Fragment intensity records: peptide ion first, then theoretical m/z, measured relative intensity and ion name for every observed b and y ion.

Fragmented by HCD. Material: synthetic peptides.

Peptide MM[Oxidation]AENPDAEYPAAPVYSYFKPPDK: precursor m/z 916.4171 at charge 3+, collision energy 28
147.1128 8 y1
279.0832 53 b2
350.1203 52 b3
359.1925 7 y3
456.2453 100 y4
479.1629 31 b4
491.2556 6 y8^2
572.7873 7 y9^2
584.3402 14 y5
593.2058 42 b5
670.8479 72 y11^2
690.2585 15 b6
706.3665 27 y12^2
731.4086 16 y6
741.8850 8 y13^2
790.4114 48 y14^2
805.2855 7 b7
871.9431 24 y15^2
876.3226 12 b8
894.4720 15 y7
936.4644 7 y16^2
981.5040 29 y8
1005.3652 42 b9
1078.0227 57 y19^2
1135.0442 19 y20^2
1144.5674 34 y9
1168.4286 44 b10
1243.6357 12 y10
1308.6018 9 y23^2
1340.6885 98 y11
1407.5555 15 b13
1411.7256 9 y12
1482.7627 10 y13
1579.8156 43 y14

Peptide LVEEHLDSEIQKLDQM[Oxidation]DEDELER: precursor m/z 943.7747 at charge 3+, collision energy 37
175.1190 88 y1
213.1598 79 b2
304.1616 17 y2
342.2024 25 b3
417.2456 32 y3
471.2449 18 b4
546.2882 100 y4
608.3038 79 b5
661.3151 39 y5
721.3879 53 b6
768.8459 15 y12^2
790.3577 74 y6
825.4227 31 b14^2
836.4149 35 b7
905.3847 72 y7
923.4469 21 b8
1052.4895 89 b9
1111.5101 8 y18^2
1165.5735 38 b10
1293.6321 28 b11
1295.5056 36 y10
1408.5897 20 y11
1536.6846 10 y12

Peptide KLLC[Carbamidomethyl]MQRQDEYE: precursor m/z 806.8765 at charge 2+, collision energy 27
148.0604 28 y1
242.1863 18 b2
311.1237 34 y2
355.2704 21 b3
587.2970 42 b9^2
651.8183 92 b10^2
733.3500 100 b11^2
839.3530 16 y6
1098.4520 28 y8
1258.4827 36 y9
1371.5668 47 y10
1484.6509 18 y11